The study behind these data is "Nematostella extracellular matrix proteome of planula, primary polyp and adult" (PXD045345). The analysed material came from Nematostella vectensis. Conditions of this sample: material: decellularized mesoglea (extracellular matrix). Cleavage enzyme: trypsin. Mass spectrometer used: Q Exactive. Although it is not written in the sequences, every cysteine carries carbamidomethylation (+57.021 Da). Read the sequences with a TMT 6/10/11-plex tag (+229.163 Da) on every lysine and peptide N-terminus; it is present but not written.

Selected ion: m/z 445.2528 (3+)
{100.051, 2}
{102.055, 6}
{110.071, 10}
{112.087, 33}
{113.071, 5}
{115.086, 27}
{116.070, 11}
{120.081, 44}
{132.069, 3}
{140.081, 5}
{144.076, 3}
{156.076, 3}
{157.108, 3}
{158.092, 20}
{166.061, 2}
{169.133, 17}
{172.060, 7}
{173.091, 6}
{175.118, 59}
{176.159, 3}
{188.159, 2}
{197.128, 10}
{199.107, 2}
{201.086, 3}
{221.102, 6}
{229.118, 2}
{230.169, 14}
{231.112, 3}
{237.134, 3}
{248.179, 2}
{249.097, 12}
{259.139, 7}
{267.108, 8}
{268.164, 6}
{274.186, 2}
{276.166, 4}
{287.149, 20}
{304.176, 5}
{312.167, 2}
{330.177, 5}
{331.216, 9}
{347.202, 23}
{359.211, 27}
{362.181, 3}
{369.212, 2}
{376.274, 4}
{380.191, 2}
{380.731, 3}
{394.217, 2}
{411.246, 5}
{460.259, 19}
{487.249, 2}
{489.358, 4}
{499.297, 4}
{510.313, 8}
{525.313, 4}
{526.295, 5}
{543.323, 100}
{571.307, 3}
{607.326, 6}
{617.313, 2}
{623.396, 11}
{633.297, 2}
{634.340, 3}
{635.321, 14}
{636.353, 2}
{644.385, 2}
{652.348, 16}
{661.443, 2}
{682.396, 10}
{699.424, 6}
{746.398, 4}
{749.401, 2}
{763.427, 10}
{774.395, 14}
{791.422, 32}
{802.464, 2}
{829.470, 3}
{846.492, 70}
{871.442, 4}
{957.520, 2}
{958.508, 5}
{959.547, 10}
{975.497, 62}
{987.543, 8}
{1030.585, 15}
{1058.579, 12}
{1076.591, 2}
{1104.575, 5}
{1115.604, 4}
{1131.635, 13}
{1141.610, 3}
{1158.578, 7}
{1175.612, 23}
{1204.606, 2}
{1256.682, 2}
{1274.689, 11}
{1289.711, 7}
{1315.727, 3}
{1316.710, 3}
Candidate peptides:
* EEFRPVATR (prob. 99%)
PTMs: only the fixed ones
Molecular formula: C56[13C]4H97N16[15N]O17
Theoretical neutral mass: 1332.7353 Da
Explained intensity: 64%
Bond coverage: 7 of 8
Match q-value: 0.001
Precursor neutral mass: 1332.737 Da
Residues the ladder does not order: P5-V6
What each peak is:
175.118: y1+
276.166: y2+
347.202: y3+
543.323: y5+
699.424: y6+
846.492: y7+
359.211: b1+
635.321: b3+
791.422: b4+
987.543: b6+
1058.579: b7+
157.108: y1-H2O+
158.092: y1-NH3+
259.139: y2-NH3+
330.177: y3-NH3+
525.313: y5-H2O+
526.295: y5-NH3+
682.396: y6-NH3+
829.470: y7-NH3+
957.520: y8-H2O+
958.508: y8-NH3+
617.313: b3-H2O+
774.395: b4-NH3+
871.442: b5-NH3+
1141.610: b8-H2O+
571.307: b8-H2O++
331.216: a1+
460.259: a2+
607.326: a3+
763.427: a4+
959.547: a6+
1030.585: a7+
169.133: int. PV-CO
173.091: int. AT
197.128: int. PV
268.164: int. PVA
304.176: int. FR
369.212: int. PVAT
102.055: immonium E
112.087: immonium R-NH3
120.081: immonium F
230.169: tag ion